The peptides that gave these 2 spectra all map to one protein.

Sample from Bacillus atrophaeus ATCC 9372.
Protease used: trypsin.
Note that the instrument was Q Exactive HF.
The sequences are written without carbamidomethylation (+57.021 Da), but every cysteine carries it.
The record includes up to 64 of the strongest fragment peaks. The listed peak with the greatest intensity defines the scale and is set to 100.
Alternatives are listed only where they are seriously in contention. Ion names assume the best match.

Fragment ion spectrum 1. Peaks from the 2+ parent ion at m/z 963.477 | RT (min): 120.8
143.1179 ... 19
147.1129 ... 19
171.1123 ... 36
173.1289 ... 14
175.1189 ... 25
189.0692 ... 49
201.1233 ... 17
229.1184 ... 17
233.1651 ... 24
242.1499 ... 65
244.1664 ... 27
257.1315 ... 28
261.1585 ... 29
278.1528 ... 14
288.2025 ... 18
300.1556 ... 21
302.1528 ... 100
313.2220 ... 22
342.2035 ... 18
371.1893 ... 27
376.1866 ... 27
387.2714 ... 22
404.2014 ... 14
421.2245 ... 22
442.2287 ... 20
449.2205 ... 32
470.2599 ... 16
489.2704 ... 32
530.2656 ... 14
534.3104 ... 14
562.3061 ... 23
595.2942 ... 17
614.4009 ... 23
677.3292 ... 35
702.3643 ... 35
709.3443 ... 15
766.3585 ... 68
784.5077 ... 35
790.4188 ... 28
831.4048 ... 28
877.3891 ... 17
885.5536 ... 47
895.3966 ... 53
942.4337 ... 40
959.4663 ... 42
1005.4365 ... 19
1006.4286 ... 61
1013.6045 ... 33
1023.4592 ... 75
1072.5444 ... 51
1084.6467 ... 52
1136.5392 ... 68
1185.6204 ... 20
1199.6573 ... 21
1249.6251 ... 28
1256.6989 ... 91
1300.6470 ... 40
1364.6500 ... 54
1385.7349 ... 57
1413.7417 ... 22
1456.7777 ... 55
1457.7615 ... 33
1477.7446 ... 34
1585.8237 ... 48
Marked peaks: 147.1129 = y1; 278.1528 = y2; 595.2942 = y5; 709.3443 = y6; 766.3585 = y7; 895.3966 = y8; 1023.4592 = y9; 1136.5392 = y10; 1249.6251 = y11; 1364.6500 = y12; 1477.7446 = y13; 189.0692 = b2; 302.1528 = b3; 449.2205 = b4; 562.3061 = b5; 677.3292 = b6; 790.4188 = b7; 702.3643 = y7-CH4SO; 831.4048 = y8-CH4SO; 877.3891 = y8-H2O; 959.4663 = y9-CH4SO; 1006.4286 = y9-NH3; 1072.5444 = y10-CH4SO; 1413.7417 = y13-CH4SO; 421.2245 = a4; 534.3104 = a5; 342.2035 = int(LDL); 371.1893 = int(IQE); 376.1866 = int(FLD); 470.2599 = int(DLIQ); 489.2704 = int(LFLD)
Best candidate: GMLFLDLIQEGNM(ox)GLMK 95% or GMLFLDLIQEGNMGLM(ox)K 5%
The peaks do not settle the modification site.

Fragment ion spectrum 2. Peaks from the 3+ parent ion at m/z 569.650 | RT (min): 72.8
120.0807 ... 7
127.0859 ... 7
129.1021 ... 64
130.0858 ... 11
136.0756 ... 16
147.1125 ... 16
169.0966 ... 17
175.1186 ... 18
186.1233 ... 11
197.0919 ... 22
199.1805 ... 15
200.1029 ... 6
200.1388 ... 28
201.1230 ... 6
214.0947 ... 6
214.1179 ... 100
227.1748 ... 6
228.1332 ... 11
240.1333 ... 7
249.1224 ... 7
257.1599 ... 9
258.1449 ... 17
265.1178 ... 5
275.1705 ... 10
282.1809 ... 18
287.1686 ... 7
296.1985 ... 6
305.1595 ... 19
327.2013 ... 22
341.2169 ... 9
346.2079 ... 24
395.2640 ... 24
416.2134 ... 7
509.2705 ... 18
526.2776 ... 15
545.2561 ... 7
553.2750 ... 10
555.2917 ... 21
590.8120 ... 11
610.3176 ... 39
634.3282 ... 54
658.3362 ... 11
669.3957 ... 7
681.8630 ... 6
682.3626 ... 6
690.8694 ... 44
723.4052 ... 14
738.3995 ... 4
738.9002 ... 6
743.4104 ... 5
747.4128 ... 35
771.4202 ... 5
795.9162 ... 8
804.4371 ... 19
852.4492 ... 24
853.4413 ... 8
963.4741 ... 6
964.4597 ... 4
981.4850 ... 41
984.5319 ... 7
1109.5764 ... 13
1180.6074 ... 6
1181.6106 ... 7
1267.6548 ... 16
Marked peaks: 147.1125 = y1; 275.1705 = y2; 346.2079 = y3; 509.2705 = y4; 610.3176 = y5; 723.4052 = y6; 852.4492 = y7; 981.4850 = y8; 1109.5764 = y9; 555.2917 = y9^2; 1180.6074 = y10; 590.8120 = y10^2; 1267.6548 = y11; 634.3282 = y11^2; 690.8694 = y12^2; 747.4128 = y13^2; 804.4371 = y14^2; 214.1179 = b2; 327.2013 = b3; 984.5319 = b9; 129.1021 = y1-H2O; 130.0858 = y1-NH3; 257.1599 = y2-H2O; 258.1449 = y2-NH3; 963.4741 = y8-H2O; 964.4597 = y8-NH3; 681.8630 = y12-H2O^2; 682.3626 = y12-NH3^2; 738.3995 = y13-H2O^2; 738.9002 = y13-NH3^2; 795.9162 = y14-NH3^2; 197.0919 = b2-NH3; 186.1233 = a2; 199.1805 = int(LL-CO); 200.1029 = int(AQ); 200.1388 = int(AK); 201.1230 = int(LS); 227.1748 = int(LL); 228.1332 = int(NL); 265.1178 = int(TY); 287.1686 = int(SAK); 341.2169 = int(NLL); 416.2134 = int(SAKE); 136.0756 = immonium Y; 1181.6106 = y10 M+1
Best candidate: VNLLSAKEEITYAQK 99%

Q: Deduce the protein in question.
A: RNA polymerase sigma factor SigA (sigA, A0ABM5LZD1).

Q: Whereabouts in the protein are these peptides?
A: VNLLSAKEEITYAQK (114-128), GMLFLDLIQEGNMGLMK (159-175).

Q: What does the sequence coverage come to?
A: 32 of its 373 residues (9%).